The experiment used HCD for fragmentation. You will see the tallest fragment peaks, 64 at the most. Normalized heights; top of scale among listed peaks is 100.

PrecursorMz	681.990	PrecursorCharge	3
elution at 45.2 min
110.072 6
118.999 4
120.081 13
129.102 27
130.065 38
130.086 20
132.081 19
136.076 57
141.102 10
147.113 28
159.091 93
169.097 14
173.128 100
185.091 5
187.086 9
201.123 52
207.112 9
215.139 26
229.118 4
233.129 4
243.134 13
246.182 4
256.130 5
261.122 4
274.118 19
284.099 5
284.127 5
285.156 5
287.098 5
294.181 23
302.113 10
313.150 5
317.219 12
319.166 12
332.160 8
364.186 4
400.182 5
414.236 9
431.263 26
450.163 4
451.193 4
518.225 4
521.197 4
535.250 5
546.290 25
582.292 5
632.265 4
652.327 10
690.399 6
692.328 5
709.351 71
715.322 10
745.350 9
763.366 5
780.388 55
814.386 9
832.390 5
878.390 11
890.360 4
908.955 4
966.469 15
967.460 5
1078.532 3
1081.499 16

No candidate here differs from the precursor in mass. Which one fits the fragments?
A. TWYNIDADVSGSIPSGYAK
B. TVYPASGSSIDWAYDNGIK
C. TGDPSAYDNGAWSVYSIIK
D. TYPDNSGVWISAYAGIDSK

Answer: B

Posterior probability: 0.99
Identified fragments:
  129.10 y1-H2O
  130.09 y1-NH3
  136.08 imm(Y)
  141.10 internal PA-CO
  147.11 y1
  159.09 imm(W)
  169.10 internal PA
  173.13 a2
  201.12 b2
  229.12 internal ID
  233.13 internal YP-CO
  256.13 internal PAS
  261.12 internal YP
  274.12 internal DW-CO
  285.16 internal NGI
  287.10 internal DNG
  302.11 internal DW
  313.15 internal PASG
  317.22 y3
  332.16 internal YPA
  364.19 b3
  400.18 internal DNGI
  414.24 y4-NH3
  431.26 y4
  450.16 internal YDNG
  546.29 y5
  692.33 y6-NH3
  709.35 y6
  745.35 b8-H2O
  763.37 b8
  780.39 y7
  832.39 b9-H2O
  966.47 y8
  1081.50 y9